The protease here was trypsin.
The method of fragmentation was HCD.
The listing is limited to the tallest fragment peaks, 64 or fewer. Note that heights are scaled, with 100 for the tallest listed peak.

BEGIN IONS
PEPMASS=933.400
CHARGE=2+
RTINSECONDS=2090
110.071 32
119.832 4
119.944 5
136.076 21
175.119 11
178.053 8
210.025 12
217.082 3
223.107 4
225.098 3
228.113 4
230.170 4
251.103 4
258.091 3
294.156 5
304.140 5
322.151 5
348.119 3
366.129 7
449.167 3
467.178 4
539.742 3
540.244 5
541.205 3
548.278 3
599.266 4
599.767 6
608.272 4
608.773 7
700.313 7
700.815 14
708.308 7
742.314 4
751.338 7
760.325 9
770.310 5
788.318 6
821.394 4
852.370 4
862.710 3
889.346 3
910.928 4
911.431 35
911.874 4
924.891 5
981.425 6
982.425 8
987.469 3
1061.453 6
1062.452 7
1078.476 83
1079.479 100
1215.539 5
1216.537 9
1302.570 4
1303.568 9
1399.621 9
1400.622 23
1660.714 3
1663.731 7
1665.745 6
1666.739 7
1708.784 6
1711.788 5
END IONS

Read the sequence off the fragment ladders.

Precursor m/z 933.400 at 2+ works out to 1864.785 Da neutral mass.

For the y series, read from the C-terminus and start from water plus a proton (19.018):
y1 175.119: +156.101 = R
y(n) 548.278: +373.159 = an unassigned stretch
y(n) 708.308: +160.030 = C(+57.02)
y(n) 821.394: +113.086 = L/I
y(n) 981.425: +160.031 = C(+57.02)
y(n) 1078.476: +97.051 = P
y(n) 1215.539: +137.063 = H
y(n) 1302.570: +87.031 = S
y(n) 1399.621: +97.051 = P
How far from the last y ion to MH+? 466.17 = an unassigned stretch

b ions in order from the N-terminus, measured from a proton (1.007):
b2 251.103: +250.096 = a gap that may be S + Y (this step gives no order)
b3 366.129: +115.026 = D
b4 467.178: +101.049 = T
b(n) 788.318: +321.140 = an unassigned stretch

These singly charged ions give only part of the sequence: (250.096 Da)DTPSHPC(cam)LC(cam)(373.159 Da)R. L stands for leucine or isoleucine, which have the same mass.

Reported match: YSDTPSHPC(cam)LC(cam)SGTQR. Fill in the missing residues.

250.096 Da is YS, whose residues add up to 250.095.
373.159 Da is SGTQ, whose residues add up to 373.160.
Calculated mass 1864.783 Da; observed 1864.785 Da.

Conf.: 99%
Peak assignments: immonium H (110.07), immonium Y (136.08), y1 (175.12), internal DT (217.08), a2 (223.11), internal SH (225.10), b2 (251.10), internal PC(cam) (258.09), internal PSH-18 (304.14), internal PSH (322.15), b3-18 (348.12), b3 (366.13), b4-18 (449.17), b4 (467.18), y9(2+) (539.74), y5 (548.28), y10-18(2+) (599.27), y10(2+) (608.27), y12(2+) (700.31), y6 (708.31), a7 (760.33), b7-18 (770.31), b7 (788.32), y7 (821.39), prec-17(2+) (924.89), y8 (981.43), y8 isotope (982.43), y9-17 (1061.45), y9-17 isotope (1062.45), y9 (1078.48), y9 isotope (1079.48), y10 (1215.54), y11 (1302.57), y12 (1399.62)